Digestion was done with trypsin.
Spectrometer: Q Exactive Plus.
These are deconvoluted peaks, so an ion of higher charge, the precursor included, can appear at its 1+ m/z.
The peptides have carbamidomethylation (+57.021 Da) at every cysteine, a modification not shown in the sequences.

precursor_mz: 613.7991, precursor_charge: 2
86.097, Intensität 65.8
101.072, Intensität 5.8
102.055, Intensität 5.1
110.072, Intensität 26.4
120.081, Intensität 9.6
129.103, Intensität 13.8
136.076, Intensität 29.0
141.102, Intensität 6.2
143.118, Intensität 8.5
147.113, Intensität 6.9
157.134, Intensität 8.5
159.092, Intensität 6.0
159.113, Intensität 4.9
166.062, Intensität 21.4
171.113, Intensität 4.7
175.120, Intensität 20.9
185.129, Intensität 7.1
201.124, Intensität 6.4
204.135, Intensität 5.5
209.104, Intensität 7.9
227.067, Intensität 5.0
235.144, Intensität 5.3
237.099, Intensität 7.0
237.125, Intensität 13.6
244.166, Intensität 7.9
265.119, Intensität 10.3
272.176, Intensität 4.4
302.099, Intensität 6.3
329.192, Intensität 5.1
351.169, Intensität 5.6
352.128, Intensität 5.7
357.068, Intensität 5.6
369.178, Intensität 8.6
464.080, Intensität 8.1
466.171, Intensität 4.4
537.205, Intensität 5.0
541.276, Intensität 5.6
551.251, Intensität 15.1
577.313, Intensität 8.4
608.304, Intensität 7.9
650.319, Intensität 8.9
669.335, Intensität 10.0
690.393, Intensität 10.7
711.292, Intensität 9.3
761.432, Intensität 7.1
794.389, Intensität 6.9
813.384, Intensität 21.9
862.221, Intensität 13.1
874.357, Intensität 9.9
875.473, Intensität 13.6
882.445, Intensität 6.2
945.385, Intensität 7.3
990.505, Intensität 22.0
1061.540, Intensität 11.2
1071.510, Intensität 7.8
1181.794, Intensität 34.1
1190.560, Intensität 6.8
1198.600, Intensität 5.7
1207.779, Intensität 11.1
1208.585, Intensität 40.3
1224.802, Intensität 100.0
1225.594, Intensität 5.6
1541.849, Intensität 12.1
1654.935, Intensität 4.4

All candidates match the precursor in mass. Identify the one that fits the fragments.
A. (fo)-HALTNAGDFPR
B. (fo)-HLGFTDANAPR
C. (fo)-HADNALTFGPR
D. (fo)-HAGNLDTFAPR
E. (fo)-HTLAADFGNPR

Choice C, (fo)-HADNALTFGPR.

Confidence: strong
Peak labels:
| m/z | ion |
|---|---|
| 175.120 | y1 |
| 272.176 | y2 |
| 329.192 | y3 |
| 577.313 | y5 |
| 690.393 | y6 |
| 761.432 | y7 |
| 875.473 | y8 |
| 990.505 | y9 |
| 1061.540 | y10 |
| 166.062 | b1 |
| 237.099 | b2 |
| 352.128 | b3 |
| 466.171 | b4 |
| 537.205 | b5 |
| 209.104 | a2 |
| 86.097 | imm. L/I |
| 110.072 | imm. H |
| 120.081 | imm. F |